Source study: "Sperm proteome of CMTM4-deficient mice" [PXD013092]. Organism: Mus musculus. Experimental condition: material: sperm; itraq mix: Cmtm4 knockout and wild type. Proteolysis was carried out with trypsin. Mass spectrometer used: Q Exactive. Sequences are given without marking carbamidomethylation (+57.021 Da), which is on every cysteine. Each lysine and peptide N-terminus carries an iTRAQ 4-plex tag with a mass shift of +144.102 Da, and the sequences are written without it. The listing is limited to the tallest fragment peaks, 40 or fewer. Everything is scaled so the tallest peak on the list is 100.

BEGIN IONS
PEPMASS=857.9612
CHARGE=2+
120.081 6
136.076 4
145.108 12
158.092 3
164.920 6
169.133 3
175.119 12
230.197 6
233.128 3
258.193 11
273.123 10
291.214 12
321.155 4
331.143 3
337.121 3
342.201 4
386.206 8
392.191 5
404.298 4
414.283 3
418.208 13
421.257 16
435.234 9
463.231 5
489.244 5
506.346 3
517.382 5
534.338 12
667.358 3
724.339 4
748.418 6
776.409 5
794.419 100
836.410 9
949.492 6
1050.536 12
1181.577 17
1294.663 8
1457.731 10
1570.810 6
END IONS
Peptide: LYIMTLGCLAPYR [99%]
Modifications: only the fixed ones; Elemental formula: C76[13C]3H127N18[15N]O19S2; Monoisotopic mass: 1713.9068 Da; Precursor mass error: +0.6 ppm; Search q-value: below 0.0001; Precursor neutral mass: 1713.908 Da; Order not fixed by the main ion series: G7-A10, P11-Y12
Assignments:
136.076: Imm-Y
145.108: intact tag
158.092: y(1)-NH3
175.119: y(1)
230.197: a(1)
258.193: b(1)
321.155: y(2)-NH3
331.143: internal LGC
418.208: y(3)-NH3
421.257: b(2)
435.234: y(3)
489.244: y(4)-NH3
506.346: a(3)
534.338: b(3)
748.418: b(5)-H2O
836.410: y(7)
949.492: y(8)
1050.536: y(9)
1181.577: y(10)
1294.663: y(11)
1457.731: y(12)